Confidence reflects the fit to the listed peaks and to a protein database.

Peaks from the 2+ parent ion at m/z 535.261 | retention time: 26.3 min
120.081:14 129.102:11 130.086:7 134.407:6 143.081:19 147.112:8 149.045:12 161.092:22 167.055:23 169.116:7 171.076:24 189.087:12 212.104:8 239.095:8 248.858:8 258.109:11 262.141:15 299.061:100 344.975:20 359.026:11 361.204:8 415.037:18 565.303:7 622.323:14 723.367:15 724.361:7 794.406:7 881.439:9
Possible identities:
- STSATGGFVDK: very strong, 99%
Molecular formula: C45H72N12O18; Monoisotopic mass: 1068.5088 Da; Explained intensity: 43%; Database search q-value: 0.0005; Observed mass: 1068.507 Da; Order not fixed by the main ion series: S1-T2, G7-F8
Assigned peaks: imm F (120.08), y1-H2O (129.10), y1-NH3 (130.09), y1 (147.11), a2 (161.09), b2-H2O (171.08), b2 (189.09), b3-H2O (258.11), y2 (262.14), y3 (361.20), y5 (565.30), y6 (622.32), y7 (723.37), y8 (794.41), y9 (881.44)

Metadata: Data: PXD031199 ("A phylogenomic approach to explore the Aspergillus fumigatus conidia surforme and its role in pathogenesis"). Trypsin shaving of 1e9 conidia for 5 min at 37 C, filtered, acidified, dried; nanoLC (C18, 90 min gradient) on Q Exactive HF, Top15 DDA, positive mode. Sample details: material: conidial surface peptides (trypsin shaving); medium: potato dextrose agar. The digestion used trypsin. These spectra were measured on Q Exactive HF.